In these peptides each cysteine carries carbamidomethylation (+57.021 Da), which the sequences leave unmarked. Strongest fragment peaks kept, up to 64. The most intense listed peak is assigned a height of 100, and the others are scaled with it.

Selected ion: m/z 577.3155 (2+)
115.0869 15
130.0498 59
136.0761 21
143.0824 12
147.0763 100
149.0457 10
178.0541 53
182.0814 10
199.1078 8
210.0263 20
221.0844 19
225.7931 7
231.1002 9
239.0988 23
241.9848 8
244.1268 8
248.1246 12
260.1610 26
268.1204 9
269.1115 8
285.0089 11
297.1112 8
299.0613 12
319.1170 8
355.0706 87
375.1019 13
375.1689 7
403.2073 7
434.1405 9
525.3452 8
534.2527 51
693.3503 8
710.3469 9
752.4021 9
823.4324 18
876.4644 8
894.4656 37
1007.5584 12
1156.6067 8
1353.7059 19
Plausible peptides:
#1 AATTVEHLAIQ [99%]
Precursor error: +2.2 ppm | Matched intensity: 41% | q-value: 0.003 | Source protein: ATP-dependent RNA helicase DDX50 (DDX50, Q9BQ39) | Species: Homo sapiens | Residues the ladder does not order: T4-H7
What each peak is:
* 115.0869 = a(2)
* 130.0498 = y(1)-NH3
* 143.0824 = b(2)
* 147.0763 = y(1)
* 244.1268 = b(3)
* 260.1610 = y(2)
* 403.2073 = b(8)-H2O^2
* 693.3503 = y(6)-NH3
* 710.3469 = b(7)
* 823.4324 = b(8)
* 876.4644 = b(9)-H2O
* 894.4656 = b(9)
* 1007.5584 = b(10)

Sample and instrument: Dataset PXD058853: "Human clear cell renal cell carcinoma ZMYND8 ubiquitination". Taxon: Homo sapiens. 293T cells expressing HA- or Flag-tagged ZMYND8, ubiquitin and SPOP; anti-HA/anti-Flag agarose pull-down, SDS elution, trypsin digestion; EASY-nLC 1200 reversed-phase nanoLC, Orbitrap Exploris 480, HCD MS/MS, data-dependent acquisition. Recorded for this sample: strain: HEK293T; material: cell lysate immunoprecipitate; genotype: overexpression of tagged ZMYND8, ubiquitin and SPOP. The protein sample was treated with trypsin for digestion. Fragment peaks have been charge-reduced to 1+ wherever their charge could be determined.